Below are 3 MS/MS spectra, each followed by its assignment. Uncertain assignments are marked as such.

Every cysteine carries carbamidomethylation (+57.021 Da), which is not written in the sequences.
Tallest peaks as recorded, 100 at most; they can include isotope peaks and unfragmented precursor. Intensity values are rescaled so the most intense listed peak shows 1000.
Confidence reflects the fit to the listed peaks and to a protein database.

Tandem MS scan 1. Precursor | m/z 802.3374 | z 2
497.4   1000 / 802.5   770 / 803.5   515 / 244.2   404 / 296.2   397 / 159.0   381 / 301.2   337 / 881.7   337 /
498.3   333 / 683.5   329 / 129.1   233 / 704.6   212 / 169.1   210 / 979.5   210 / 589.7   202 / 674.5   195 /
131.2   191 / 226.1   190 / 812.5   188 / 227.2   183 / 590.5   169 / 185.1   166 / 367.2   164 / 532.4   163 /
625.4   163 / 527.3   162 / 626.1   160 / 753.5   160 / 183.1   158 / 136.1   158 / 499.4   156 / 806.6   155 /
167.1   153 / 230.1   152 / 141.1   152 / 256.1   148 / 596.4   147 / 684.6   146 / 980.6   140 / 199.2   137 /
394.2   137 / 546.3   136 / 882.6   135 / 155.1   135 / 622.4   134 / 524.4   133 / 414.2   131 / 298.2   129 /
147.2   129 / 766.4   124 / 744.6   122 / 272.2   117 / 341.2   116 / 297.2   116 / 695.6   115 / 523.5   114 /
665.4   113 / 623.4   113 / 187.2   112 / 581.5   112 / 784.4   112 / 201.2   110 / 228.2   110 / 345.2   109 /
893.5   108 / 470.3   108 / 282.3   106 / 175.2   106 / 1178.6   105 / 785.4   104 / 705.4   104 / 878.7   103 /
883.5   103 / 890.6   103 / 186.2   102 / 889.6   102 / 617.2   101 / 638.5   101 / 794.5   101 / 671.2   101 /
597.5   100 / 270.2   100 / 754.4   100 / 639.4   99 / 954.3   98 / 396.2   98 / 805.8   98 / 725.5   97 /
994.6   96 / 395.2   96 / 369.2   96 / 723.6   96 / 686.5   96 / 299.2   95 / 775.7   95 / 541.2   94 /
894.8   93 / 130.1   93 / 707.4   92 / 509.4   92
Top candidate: SAADS(+79.97)IS(+79.97)ESVPVGPK - 0.95
Precursor mass error: +1.4 ppm; Source protein: Ubiquitin carboxyl-terminal hydrolase 5 (USP5, P45974)
Matched peaks: y1 147.2, y2 244.2, y3 301.2, y5 497.4, y6 596.4, y7 683.5, y8 812.5, y9 979.5, b2 159.0, b3 230.1, b4 345.2, b6 625.4, y1-H2O 129.1, y9-H3PO4 881.7, y10-H3PO4 994.6, b2-H2O 141.1, b5-H3PO4 414.2, b6-H3PO4 527.3, a2 131.2, precursor-H3PO4²⁺ 753.5, y5 13C 498.3, y7 13C 684.6, y9-H3PO4 13C 882.6, y9 13C 980.6

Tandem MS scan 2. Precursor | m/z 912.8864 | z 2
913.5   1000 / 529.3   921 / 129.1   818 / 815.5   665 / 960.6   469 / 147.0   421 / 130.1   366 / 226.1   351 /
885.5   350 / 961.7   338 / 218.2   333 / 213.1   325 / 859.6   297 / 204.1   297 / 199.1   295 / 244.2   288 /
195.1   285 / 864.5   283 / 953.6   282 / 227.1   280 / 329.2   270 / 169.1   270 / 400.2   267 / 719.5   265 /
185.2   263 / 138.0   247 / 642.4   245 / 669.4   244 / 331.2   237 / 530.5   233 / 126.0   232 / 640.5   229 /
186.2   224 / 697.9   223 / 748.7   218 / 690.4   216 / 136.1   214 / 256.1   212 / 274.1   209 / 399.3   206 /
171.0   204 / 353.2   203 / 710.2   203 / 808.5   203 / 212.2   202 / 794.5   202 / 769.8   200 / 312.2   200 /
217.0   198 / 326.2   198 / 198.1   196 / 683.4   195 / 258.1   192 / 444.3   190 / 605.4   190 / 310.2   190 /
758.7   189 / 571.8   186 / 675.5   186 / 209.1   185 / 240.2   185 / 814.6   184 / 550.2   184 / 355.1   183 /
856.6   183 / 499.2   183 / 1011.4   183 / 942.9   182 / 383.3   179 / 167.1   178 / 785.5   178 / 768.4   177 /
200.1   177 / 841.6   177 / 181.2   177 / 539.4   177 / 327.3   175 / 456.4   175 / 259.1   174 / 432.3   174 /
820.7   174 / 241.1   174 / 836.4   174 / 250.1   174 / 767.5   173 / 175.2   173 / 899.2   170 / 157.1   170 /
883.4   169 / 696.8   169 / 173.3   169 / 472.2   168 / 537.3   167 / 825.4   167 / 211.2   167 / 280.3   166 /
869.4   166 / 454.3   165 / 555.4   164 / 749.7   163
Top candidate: SESNS(+79.97)S(+79.97)ITTTQPTIAK - 0.45; or SES(+79.97)NSS(+79.97)ITTTQPTIAK - 0.15; or SES(+79.97)NS(+79.97)SITTTQPTIAK - 0.15; or S(+79.97)ESNS(+79.97)SITTTQPTIAK - 0.05
These differ only in where the modification sits.
Matched peaks for the leading candidate: y1 147.0, y2 218.2, y3 331.2, y4 432.3, y5 529.3, y8 859.6, y9 960.6, y15²⁺ 869.4, b2 217.0, y1-H2O 129.1, b2-H2O 199.1, b4-H2O 400.2, y5 13C 530.5, y9 13C 961.7

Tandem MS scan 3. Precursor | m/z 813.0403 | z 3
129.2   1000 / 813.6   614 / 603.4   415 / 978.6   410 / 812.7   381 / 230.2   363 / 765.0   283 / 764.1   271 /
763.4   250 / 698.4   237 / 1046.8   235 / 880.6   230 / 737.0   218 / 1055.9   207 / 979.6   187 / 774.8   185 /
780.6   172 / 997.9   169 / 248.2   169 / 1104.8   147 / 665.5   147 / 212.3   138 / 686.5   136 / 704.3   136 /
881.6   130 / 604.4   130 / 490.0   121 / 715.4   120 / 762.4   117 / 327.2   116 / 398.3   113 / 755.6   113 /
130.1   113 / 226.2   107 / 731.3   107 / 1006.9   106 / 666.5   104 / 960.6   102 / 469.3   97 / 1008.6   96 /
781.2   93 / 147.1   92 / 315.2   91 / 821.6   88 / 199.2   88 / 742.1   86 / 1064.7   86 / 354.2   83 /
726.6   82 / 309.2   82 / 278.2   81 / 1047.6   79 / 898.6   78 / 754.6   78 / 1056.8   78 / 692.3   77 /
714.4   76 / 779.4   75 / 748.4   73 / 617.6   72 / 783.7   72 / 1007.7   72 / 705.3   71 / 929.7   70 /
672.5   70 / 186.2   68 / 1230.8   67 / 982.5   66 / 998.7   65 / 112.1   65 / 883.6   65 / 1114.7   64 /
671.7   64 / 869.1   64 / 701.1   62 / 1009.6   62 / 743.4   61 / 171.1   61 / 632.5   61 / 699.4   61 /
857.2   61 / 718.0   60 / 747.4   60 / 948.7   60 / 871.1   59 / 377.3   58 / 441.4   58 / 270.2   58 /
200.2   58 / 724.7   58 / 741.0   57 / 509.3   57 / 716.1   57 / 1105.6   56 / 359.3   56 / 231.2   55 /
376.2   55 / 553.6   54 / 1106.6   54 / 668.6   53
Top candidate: TKPTQAAGPSS(+79.97)PQKPPT(+79.97)PEETK - 0.85; or TKPTQAAGPS(+79.97)SPQKPPT(+79.97)PEETK - 0.15
These differ only in where the modification sits.
Precursor mass error: +0.6 ppm; Source protein: DNA repair protein XRCC1 (XRCC1, P18887)
Matched peaks for the leading candidate: y1 147.1, y2 248.2, y3 377.3, y5 603.4, y8 978.6, y8²⁺ 490.0, y20²⁺ 1104.8, y20³⁺ 737.0, b2 230.2, b3 327.2, b7 698.4, b8 755.6, y1-H2O 129.2, y3-H2O 359.3, y6-H3PO4 686.5, y8-H3PO4 880.6, y8-H2O 960.6, y12-H3PO4²⁺ 701.1, y15-H3PO4²⁺ 821.6, y16-H3PO4²⁺ 857.2, b3-H2O 309.2, b17-H3PO4²⁺ 869.1, b20-H3PO4²⁺ 1046.8, y9-H3PO4 or b11-H3PO4 1008.6, y19²⁺ or y20-H3PO4²⁺ 1055.9, precursor-H3PO4³⁺ 780.6, y5 13C 604.4, b7 13C 699.4, y8 13C 979.6

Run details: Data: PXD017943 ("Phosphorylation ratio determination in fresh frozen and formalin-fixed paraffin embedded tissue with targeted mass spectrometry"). The sample was taken from Homo sapiens. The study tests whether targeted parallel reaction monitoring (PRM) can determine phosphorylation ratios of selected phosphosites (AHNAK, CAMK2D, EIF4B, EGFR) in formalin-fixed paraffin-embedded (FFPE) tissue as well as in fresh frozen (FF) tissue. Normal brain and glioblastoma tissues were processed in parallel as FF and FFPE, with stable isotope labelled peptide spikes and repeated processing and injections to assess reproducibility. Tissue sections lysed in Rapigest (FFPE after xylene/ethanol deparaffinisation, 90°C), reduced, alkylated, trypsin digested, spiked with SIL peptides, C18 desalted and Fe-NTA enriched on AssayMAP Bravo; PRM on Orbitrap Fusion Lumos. Mass spectrometer used: Orbitrap Fusion Lumos. The fragment scans are low resolution (about ±0.5 m/z).